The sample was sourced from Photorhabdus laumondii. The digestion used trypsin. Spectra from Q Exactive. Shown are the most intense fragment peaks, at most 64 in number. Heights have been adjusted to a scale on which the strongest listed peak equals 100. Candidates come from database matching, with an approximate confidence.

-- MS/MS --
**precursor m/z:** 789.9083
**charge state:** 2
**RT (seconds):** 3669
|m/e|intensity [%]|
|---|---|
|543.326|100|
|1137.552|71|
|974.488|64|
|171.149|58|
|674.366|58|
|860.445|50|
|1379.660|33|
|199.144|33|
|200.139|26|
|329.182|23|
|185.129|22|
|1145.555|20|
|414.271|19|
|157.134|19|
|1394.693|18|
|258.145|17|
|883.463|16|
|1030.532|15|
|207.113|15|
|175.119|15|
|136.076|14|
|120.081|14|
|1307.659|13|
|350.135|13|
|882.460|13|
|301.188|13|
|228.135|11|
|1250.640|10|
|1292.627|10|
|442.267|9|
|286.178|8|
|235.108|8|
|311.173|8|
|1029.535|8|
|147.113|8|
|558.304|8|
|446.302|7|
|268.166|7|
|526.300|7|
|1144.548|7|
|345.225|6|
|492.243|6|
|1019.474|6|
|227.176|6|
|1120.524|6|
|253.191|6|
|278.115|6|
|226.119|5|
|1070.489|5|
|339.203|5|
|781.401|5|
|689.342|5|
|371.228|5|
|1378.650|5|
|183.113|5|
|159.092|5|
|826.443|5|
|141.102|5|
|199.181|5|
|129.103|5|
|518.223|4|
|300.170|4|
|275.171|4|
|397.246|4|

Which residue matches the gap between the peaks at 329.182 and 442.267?
Gap of 113.085 observed, consistent with residue mass 113.084 for leucine or isoleucine (L/I).

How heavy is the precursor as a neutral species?
1577.802 Da. Working: subtract the proton mass 1.00728 from the m/z, then multiply by 2.

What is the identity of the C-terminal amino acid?
Arginine, symbol R.

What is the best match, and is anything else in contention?
1. LASGLYNWMPTGIR, 0.99

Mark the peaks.
175.119 y1 | 345.225 y3 | 543.326 y5 | 674.366 y6 | 860.445 y7 | 974.488 y8 | 1137.552 y9 | 1250.640 y10 | 1307.659 y11 | 1394.693 y12 | 185.129 b2 | 329.182 b4 | 442.267 b5 | 526.300 y5-NH3 | 1120.524 y9-NH3 | 689.342 y12-NH3++ | 311.173 b4-H2O | 1019.474 b9-NH3 | 157.134 a2 | 301.188 a4 | 414.271 a5 | 781.401 precursor-NH3++ | 258.145 int SGL | 278.115 int YN | 136.076 imm. Y | 159.092 imm. W

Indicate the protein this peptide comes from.
Proline--tRNA ligase (proS, Q7N8M7), residues 35 to 48.

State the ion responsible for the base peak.
m/z: 543.326 | Ion: y5 | Description: the last 5 residues (PTGIR), charge 1+